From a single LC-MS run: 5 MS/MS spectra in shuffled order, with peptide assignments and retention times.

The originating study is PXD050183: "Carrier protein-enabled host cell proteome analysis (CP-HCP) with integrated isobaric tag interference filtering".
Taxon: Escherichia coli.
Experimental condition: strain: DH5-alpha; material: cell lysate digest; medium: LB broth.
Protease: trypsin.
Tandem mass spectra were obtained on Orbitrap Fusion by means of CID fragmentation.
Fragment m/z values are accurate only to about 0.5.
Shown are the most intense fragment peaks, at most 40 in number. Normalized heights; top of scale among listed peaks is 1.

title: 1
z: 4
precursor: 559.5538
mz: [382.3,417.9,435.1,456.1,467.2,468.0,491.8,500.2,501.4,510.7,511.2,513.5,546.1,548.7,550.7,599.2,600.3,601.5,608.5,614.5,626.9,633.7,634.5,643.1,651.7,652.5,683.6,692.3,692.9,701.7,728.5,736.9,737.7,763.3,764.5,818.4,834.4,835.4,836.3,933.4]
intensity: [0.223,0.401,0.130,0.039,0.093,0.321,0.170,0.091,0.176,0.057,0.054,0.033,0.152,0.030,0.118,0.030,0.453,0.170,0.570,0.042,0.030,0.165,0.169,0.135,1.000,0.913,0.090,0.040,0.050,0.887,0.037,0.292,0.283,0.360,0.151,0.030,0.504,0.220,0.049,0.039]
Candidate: (+229.16)-GVDVYAVSTDTHFTHK(+229.16)
Conf.: 99%
Peak assignments: b5^2 382.3, b6^2 417.9, y9^3 435.1, y10^3 468.0, y11^3 491.8, y6^2 500.2, b3 501.4, b8^2 510.7, y12^3 546.1, y8-H2O^2 599.2, b4 600.3, y8^2 608.5, y3 614.5, y9^2 651.7, y10^2 701.7, y11^2 736.9, b5 763.3, b5+i 764.5, y12^2 818.4, b6 834.4, b6+i 835.4, b7 933.4
Retention time: 18.4 min

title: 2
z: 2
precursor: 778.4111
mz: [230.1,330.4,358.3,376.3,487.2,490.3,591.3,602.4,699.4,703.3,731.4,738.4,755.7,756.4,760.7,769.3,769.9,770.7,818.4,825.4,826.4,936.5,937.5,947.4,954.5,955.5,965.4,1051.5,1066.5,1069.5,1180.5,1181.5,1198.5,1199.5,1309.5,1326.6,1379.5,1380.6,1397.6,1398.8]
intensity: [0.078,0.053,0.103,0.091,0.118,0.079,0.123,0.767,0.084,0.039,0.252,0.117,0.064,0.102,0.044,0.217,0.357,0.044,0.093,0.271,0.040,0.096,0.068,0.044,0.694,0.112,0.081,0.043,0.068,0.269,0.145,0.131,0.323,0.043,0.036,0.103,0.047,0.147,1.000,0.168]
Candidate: (+229.16)-QEDESFTNK(+229.16)
Conf.: 99%
Peak assignments: a1 330.4, b1 or y1-H2O 358.3, y1 376.3, b2 487.2, y2 490.3, y3 591.3, b3 602.4, a4 703.3, b4 731.4, y4 738.4, p-H2O^2 769.9, b5 818.4, y5 825.4, y5+i 826.4, y6-H2O 936.5, b6-H2O 947.4, y6 954.5, y6+i 955.5, b6 965.4, y7-H2O 1051.5, b7 1066.5, y7 1069.5, b8 1180.5, b8+i 1181.5, y8 1198.5, y8+i 1199.5
Retention time: 15.9 min

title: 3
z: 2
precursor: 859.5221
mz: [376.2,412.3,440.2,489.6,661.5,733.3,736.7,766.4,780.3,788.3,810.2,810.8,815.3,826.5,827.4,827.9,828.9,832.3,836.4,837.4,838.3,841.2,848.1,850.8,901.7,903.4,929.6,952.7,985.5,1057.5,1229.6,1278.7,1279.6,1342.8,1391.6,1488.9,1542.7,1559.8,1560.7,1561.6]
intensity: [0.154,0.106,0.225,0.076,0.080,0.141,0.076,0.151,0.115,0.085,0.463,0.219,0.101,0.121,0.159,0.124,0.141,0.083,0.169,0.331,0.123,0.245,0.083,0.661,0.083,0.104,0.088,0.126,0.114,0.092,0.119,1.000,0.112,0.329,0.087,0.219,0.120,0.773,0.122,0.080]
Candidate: (+229.16)-PLPTQYQTAIK(+229.16)
Conf.: 99%
Peak assignments: y1 376.2, a2 412.3, b2 440.2, y2 489.6, y4 661.5, b5 766.4, p-H2O^2 850.8, b6 929.6, y6 952.7, b7 1057.5, b9 1229.6, y9 1278.7, y9+i 1279.6, b10 1342.8
Retention time: 29.8 min

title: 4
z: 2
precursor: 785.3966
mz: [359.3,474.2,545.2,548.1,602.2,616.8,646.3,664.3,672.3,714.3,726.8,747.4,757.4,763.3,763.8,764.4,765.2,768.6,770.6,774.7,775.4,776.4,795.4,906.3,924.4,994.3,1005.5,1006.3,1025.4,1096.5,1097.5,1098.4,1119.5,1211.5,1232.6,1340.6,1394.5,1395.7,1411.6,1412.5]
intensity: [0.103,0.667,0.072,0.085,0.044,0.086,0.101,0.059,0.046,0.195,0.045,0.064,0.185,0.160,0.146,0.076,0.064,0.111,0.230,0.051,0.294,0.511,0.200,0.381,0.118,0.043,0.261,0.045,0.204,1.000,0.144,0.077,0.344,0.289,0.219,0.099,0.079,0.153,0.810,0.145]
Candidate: (+229.16)-EDATEMVNLYR
Conf.: 99%
Peak assignments: b1 359.3, b2 474.2, b3 545.2, b4 646.3, y5 664.3, a5 747.4, b5-H2O 757.4, b5 775.4, p-H2O^2 776.4, y6 795.4, b6 906.3, y7 924.4, b7 1005.5, y8 1025.4, y9 1096.5, y9+i 1097.5, b8 1119.5, y10 1211.5, b9 1232.6, b10 1395.7
Retention time: 24.2 min

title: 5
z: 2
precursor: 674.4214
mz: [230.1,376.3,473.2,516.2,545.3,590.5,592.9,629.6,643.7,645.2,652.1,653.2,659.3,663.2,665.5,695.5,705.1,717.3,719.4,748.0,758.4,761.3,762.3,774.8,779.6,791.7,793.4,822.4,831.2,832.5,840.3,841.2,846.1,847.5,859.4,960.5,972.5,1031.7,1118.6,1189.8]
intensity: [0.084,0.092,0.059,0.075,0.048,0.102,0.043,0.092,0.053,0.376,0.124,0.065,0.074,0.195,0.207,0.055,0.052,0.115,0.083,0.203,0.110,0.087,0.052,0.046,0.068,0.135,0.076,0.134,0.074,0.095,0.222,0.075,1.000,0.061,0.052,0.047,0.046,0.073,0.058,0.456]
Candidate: (+229.16)-SAQLETIK(+229.16)
Conf.: 99%
Peak assignments: y1 376.3, b3 516.2, y3 590.5, b4 629.6, p-H2O^2 665.5, y4 719.4, b5 758.4, y5 832.5, b6 859.4, y6 960.5, b7 972.5, y7 1031.7
Retention time: 17.2 min